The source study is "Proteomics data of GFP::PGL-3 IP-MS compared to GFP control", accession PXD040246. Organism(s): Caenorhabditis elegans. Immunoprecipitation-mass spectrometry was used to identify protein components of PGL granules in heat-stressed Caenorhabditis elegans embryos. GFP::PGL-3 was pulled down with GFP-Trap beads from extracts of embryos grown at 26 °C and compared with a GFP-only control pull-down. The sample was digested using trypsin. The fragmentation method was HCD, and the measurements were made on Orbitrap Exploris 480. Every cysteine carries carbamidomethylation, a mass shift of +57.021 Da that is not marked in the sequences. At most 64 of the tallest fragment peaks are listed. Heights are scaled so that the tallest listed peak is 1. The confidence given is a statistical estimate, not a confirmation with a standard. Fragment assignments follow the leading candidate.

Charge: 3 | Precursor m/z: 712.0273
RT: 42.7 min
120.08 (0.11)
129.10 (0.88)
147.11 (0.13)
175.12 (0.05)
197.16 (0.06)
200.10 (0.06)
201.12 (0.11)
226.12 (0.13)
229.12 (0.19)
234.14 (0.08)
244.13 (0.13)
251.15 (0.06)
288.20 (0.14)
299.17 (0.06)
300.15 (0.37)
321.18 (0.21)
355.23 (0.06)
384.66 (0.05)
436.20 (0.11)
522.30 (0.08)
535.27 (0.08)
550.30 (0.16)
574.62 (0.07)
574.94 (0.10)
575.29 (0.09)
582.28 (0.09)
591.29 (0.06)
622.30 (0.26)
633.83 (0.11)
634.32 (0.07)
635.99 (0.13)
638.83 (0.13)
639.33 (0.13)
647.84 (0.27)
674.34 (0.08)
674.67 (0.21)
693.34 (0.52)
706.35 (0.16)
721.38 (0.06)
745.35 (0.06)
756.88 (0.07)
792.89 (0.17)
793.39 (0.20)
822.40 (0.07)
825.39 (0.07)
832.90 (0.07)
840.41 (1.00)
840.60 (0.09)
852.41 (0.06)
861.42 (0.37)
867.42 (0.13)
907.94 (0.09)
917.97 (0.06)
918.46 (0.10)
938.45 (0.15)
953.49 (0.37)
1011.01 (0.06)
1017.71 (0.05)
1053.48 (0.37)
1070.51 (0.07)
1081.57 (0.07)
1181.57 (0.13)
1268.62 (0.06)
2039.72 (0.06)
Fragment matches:
  147.11 y1
  234.14 y2
  321.18 y3
  436.20 y4
  535.27 y5
  622.30 y6
  693.34 y7
  840.41 y8
  953.49 y9
  634.32 y12++
  792.89 y15++
  861.42 y16++
  917.97 y17++
  635.99 y18+++
  1011.01 y19++
  229.12 b2
  300.15 b3
  550.30 b5
  867.42 b8
  938.45 b9
  1053.48 b10
  1181.57 b11
  591.29 b11++
  647.84 b12++
  721.38 b13++
  756.88 b14++
  129.10 y1-H2O
  822.40 y8-H2O
  852.41 y16-H2O++
  582.28 b11-H2O++
  638.83 b12-H2O++
  639.33 b12-NH3++
  201.12 a2
  522.30 a5
  706.35 p-NH3+++
  244.13 int DK
  120.08 imm(F)
  793.39 y15++ M+1
Candidate: LDALHSTEADKLFASVDSSK, 0.99
Mods: none
Calculated mass: 2133.0590 Da
Precursor error: +0.5 ppm
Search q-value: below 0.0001
Species: Caenorhabditis elegans
Observed mass: 2133.060 Da
Order not fixed by the main ion series: S6-E8